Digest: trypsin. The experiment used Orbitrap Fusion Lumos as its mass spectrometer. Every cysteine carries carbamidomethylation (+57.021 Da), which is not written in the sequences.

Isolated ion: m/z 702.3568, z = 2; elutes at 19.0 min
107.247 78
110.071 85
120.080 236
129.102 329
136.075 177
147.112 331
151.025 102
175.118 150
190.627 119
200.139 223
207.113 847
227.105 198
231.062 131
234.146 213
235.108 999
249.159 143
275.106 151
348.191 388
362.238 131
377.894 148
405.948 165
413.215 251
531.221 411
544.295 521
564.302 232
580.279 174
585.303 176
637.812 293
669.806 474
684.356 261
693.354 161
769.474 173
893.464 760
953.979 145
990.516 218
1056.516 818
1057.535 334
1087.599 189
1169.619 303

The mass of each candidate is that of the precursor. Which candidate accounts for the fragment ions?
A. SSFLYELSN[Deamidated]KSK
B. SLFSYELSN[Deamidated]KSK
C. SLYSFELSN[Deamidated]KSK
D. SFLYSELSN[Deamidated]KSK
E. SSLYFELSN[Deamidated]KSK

D, that is, SFLYSELSN[Deamidated]KSK.

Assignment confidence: very strong
Peak assignments: immonium F (120.080), y1-H2O (129.102), immonium Y (136.075), y1 (147.112), a2 (207.113), y2 (234.146), b2 (235.108), b3 (348.191), y3 (362.238), y5 (564.302), b5-H2O (580.279), y10++ (585.303), prec-H2O++ (693.354), y8 (893.464), y9 (1056.516), y10 (1169.619)